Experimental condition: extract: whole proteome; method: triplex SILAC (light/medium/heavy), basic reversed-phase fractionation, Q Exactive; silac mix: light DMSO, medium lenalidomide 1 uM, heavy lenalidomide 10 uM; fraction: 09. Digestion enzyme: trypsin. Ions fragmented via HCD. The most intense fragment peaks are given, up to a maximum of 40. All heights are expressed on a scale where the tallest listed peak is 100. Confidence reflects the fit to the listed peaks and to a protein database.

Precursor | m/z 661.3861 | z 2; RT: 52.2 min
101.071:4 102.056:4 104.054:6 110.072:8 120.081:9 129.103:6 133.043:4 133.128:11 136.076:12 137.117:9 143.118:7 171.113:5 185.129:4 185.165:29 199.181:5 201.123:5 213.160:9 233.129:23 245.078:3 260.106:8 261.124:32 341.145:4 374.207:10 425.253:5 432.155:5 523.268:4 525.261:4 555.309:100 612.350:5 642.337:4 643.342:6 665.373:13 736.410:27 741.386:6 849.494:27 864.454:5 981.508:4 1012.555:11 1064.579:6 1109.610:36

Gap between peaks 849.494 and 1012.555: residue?
The distance between the peaks is 163.061, which fits the residue mass of tyrosine (Y), 163.063.

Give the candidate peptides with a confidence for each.
VIPYIASQFRK
Estimated confidence: firm, 99%

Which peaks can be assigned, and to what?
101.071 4 imm. Q
102.056 4 unknown
104.054 6 unknown
110.072 8 unknown
120.081 9 imm. F
129.103 6 y(1)-H2O
133.043 4 unknown
133.128 11 unknown
136.076 12 imm. Y
137.117 9 unknown
143.118 7 unknown
171.113 5 unknown
185.129 4 internal IA
185.165 29 a(2)
199.181 5 unknown
201.123 5 unknown
213.160 9 b(2)
233.129 23 internal PY-CO
245.078 3 unknown
260.106 8 unknown
261.124 32 internal PY
341.145 4 unknown
374.207 10 internal IPY
425.253 5 y(7)^2+
432.155 5 unknown
523.268 4 unknown
525.261 4 unknown
555.309 100 y(9)^2+
612.350 5 unknown
642.337 4 unknown
643.342 6 unknown
665.373 13 y(5)
736.410 27 y(6)
741.386 6 unknown
849.494 27 y(7)
864.454 5 unknown
981.508 4 unknown
1012.555 11 y(8)
1064.579 6 unknown
1109.610 36 y(9)

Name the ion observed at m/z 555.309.
m/z 555.309 = y(9)^2+; the last 9 residues (PYIASQFRK), charge 2+.

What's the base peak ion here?
Identity of m/z 555.309: y(9)^2+ - the last 9 residues (PYIASQFRK), charge 2+.